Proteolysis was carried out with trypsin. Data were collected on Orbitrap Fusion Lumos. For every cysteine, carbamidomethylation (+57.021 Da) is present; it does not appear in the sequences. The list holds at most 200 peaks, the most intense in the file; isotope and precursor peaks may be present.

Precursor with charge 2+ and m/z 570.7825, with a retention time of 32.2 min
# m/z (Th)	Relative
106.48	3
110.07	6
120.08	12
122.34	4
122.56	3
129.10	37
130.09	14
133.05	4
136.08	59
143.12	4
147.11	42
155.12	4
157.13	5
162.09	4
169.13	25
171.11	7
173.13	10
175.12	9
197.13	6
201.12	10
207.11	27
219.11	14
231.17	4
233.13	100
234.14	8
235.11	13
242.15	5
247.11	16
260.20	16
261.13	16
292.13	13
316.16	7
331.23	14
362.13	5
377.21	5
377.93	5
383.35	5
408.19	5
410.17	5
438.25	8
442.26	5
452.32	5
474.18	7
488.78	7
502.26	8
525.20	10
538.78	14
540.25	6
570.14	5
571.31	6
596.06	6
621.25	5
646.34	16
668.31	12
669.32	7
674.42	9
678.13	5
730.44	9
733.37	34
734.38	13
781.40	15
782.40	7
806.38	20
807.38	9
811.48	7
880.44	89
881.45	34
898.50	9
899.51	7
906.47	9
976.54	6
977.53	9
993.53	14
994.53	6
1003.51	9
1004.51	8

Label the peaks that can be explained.
233.13 a2, 880.44 y8, 147.11 y1, 129.10 y1-H2O, 733.37 y7, 881.45 y8 13C, 207.11 internal-FS-CO, 646.34 y6, 260.20 y2, 261.13 b2, 130.09 y1-NH3, 331.23 y3, 993.53 y9, 538.78 precursor-CH4SO++, 292.13 internal-FSG, 734.38 y7 13C, 235.11 internal-FS, 120.08 imm F, 234.14 a2 13C, 994.53 y9 13C, 197.13 b2-CH4SO, 408.19 b3, 442.26 y4-H2O

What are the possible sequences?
{"M(ox)IFSGEEALK": 0.99}

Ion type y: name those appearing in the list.
y1, y2, y3, y6, y7, y8 and y9.

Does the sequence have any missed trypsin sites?
No, none.

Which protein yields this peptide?
Probable ATP-binding protein YbiT (Fjoh_4550, A5FB71), residues 425 to 434.